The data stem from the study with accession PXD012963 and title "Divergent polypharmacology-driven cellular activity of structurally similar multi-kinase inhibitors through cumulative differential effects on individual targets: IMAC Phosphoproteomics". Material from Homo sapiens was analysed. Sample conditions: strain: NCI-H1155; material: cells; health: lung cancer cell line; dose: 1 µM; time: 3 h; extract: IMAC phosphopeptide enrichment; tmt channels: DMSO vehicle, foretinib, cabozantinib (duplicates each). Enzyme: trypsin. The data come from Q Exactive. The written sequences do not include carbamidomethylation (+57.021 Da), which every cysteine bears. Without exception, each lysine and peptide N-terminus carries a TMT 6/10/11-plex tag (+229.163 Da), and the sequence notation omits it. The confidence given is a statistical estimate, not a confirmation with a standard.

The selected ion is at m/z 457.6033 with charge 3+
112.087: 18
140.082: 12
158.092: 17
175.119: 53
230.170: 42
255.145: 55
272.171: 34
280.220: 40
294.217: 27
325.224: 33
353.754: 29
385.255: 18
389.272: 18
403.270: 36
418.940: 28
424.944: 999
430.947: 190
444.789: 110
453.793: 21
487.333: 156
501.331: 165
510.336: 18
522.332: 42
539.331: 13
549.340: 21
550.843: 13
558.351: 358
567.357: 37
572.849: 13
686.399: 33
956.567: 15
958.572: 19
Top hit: KFAT(ph)LPR, 0.99
PTMs: phosphorylation on T4; Molecular formula: C55[13C]8H106N13[15N]2O16P; Error: -0.6 ppm; Bond coverage: 5 of 6; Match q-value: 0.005; Measured neutral mass: 1369.788 Da; Order taken from the database: F2-A3
Peak identities:
112.09,imm(R-NH3)
158.09,y1-NH3
175.12,y1
230.17,intact tag
255.15,y2-NH3
272.17,y2
294.22,b1^2
385.26,y3
403.27,b3^2
424.94,p-H3PO4^3
444.79,b4-H3PO4^2
501.33,b5-H3PO4^2
539.33,y5-H3PO4
686.40,y6-H3PO4